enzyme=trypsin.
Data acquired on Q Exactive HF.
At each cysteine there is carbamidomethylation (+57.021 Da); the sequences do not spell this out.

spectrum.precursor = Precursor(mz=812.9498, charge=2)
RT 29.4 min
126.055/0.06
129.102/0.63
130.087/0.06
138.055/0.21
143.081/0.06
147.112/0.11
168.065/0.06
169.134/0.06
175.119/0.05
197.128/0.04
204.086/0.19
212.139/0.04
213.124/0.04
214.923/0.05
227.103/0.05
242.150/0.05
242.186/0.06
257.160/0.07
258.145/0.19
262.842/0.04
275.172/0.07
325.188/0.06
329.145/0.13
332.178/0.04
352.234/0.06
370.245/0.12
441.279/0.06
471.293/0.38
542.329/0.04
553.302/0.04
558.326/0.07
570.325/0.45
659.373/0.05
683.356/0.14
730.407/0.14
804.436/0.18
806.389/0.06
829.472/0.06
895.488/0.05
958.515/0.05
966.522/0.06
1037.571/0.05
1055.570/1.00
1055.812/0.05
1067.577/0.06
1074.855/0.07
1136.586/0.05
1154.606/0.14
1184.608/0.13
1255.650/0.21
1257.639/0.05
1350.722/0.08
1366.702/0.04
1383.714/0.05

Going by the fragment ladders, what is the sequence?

The neutral mass is 1623.885 Da for the 2+ precursor at m/z 812.9498.

y-ion series, C-terminus onward, starting at 19.018 (water plus a proton):
y1 147.112: +128.094 = K
y2 275.172: +128.060 = Q
y4 471.293: +196.121 = possibly P + V
y5 558.326: +87.033 = S
y6 659.373: +101.047 = T
y7 730.407: +71.034 = A
y8 829.472: +99.065 = V
y9 958.515: +129.043 = E
y10 1055.570: +97.055 = P
y11 1184.608: +129.038 = E
y12 1255.650: +71.042 = A
y13 1383.714: +128.064 = Q
Spacing between the final y ion and MH+: 241.18 = possibly K + L/I

b ladder (N-terminus first), start = proton (1.007):
b2 242.186: +241.179 = possibly K + L/I
b3 370.245: +128.059 = Q
b4 441.279: +71.034 = A
b5 570.325: +129.046 = E
b(n) 895.488: +325.163 = an unassigned stretch
b(n) 966.522: +71.034 = A
b(n) 1067.577: +101.055 = T
b(n) 1154.606: +87.029 = S
b(n) 1350.722: +196.116 = possibly P + V
Remainder from the last b ion to MH+ minus water: 256.16 = possibly K + Q

Putting the steps together: <gap 241.179>QAEPEVATS<gap 196.116>QK. This is not a full sequence.

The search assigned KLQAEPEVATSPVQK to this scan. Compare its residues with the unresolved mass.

KL accounts for the 241.179 gap (calc. 241.179).
PV accounts for the 196.116 gap (calc. 196.121).
Peptide mass: 1623.883 Da (calculated).

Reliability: 0.99
Marked peaks:
m/z 129.10: y(1)-H2O
m/z 130.09: y(1)-NH3
m/z 147.11: y(1)
m/z 169.13: int(PV-CO)
m/z 197.13: int(PV)
m/z 227.10: int(EP)
m/z 242.15: int(LQ)
m/z 242.19: b(2)
m/z 257.16: y(2)-H2O
m/z 258.15: y(2)-NH3
m/z 275.17: y(2)
m/z 325.19: int(PVQ)
m/z 329.15: int(QAE)
m/z 352.23: b(3)-H2O
m/z 370.25: b(3)
m/z 441.28: b(4)
m/z 471.29: y(4)
m/z 542.33: a(5)
m/z 553.30: b(5)-NH3
m/z 558.33: y(5)
m/z 570.33: b(5)
m/z 659.37: y(6)
m/z 683.36: y(13)-H2O^2
m/z 730.41: y(7)
m/z 804.44: precursor-NH3^2
m/z 829.47: y(8)
m/z 895.49: b(8)
m/z 958.52: y(9)
m/z 966.52: b(9)
m/z 1037.57: y(10)-H2O
m/z 1055.57: y(10)
m/z 1067.58: b(10)
m/z 1136.59: b(11)-H2O
m/z 1154.61: b(11)
m/z 1184.61: y(11)
m/z 1255.65: y(12)
m/z 1350.72: b(13)
m/z 1366.70: y(13)-NH3
m/z 1383.71: y(13)